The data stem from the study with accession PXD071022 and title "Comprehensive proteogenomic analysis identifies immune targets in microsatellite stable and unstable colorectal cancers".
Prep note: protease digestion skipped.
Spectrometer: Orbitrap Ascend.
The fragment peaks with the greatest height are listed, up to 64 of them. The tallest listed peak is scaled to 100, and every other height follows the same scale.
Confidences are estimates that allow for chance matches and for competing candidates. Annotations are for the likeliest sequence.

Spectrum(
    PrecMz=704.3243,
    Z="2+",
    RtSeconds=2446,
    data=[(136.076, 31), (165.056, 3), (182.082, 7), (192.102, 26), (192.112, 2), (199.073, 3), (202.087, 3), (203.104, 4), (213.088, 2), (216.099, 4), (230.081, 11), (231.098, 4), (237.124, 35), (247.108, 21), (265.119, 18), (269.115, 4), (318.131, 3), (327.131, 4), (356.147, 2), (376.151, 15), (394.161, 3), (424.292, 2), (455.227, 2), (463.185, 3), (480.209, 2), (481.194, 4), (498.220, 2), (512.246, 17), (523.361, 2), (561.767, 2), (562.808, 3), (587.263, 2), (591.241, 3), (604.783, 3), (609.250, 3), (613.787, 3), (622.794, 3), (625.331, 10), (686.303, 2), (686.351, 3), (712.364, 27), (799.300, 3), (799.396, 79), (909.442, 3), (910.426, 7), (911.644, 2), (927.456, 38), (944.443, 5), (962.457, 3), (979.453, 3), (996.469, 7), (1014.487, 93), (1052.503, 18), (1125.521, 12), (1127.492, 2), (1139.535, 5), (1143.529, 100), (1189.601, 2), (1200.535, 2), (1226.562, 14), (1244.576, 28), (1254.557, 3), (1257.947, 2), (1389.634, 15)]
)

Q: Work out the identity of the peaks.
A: 136.076 imm Y, 182.082 y1, 203.104 int(TE-CO), 213.088 int(TE-H2O), 216.099 int(SQ), 231.098 int(TE), 237.124 a2, 247.108 b2-H2O, 265.119 b2, 269.115 y2, 318.131 int(TES), 356.147 y3, 376.151 b3-H2O, 394.161 b3, 455.227 y8-H2O²⁺, 463.185 b4-H2O, 481.194 b4, 512.246 y4, 591.241 b5-H2O, 604.783 b11-H2O²⁺, 609.250 b5, 613.787 b11²⁺, 622.794 y11²⁺, 625.331 y5, 712.364 y6, 799.396 y7, 909.442 y8-H2O, 910.426 y8-NH3, 927.456 y8, 996.469 y9-H2O, 1014.487 y9, 1052.503 b9, 1125.521 y10-H2O, 1139.535 b10, 1143.529 y10, 1226.562 b11, 1244.576 y11

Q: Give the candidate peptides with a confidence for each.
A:
  YTESQSSLRSSY: 0.99

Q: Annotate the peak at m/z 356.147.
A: m/z 356.147 = y3; the last 3 residues (SSY), charge 1+.